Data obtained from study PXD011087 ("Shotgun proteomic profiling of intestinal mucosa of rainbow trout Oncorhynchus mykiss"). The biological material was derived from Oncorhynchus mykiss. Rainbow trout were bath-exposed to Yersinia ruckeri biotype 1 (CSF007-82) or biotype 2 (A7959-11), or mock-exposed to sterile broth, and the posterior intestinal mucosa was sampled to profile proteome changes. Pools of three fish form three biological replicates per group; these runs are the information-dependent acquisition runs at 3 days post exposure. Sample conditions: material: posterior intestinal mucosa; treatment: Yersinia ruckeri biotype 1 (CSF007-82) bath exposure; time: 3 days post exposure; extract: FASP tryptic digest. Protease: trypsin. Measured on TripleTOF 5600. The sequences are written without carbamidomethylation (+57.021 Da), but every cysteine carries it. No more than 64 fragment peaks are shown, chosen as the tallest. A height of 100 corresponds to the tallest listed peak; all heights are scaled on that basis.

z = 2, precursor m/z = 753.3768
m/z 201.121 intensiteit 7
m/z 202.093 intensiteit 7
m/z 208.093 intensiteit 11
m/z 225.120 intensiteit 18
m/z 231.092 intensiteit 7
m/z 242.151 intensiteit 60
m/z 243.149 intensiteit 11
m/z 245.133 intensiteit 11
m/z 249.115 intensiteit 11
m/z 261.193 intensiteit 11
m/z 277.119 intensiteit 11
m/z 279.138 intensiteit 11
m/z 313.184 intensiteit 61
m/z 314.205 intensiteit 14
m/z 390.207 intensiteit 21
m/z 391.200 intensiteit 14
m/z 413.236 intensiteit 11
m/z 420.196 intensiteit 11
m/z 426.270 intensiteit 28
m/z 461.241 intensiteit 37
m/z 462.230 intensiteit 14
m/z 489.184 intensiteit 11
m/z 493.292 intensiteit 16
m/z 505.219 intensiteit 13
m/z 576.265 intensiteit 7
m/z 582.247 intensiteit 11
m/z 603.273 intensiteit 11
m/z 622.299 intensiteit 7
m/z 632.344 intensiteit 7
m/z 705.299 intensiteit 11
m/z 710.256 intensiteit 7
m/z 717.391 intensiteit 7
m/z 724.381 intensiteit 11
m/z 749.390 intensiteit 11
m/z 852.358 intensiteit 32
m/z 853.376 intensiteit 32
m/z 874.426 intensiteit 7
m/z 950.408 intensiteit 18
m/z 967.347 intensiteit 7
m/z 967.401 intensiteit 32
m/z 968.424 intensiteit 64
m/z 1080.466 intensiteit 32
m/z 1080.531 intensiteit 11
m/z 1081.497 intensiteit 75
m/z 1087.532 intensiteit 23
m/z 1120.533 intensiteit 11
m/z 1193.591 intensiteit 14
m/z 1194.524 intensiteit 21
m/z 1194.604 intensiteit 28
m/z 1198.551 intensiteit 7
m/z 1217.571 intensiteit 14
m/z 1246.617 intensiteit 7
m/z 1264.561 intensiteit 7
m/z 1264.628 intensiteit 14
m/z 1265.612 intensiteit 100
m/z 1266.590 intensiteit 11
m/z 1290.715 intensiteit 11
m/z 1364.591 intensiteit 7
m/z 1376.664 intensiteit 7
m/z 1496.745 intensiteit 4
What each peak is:
y5	461.241
y6	576.265
y7	705.299
y8	852.358
y9	967.401
y10	1080.466
y11	1193.591
y12	1264.628
b2	242.151
b3	313.184
b4	426.270
y12-H2O	1246.617
b2-NH3	225.120
int ALLD	413.236
Possible sequences:
* LQALLDFEDAGGEK (confidence 99%)
Theoretical neutral mass: 1504.7409 Da | Precursor error: -1.3 ppm | Cleavages seen: 8 of 13 | Measured neutral mass: 1504.739 Da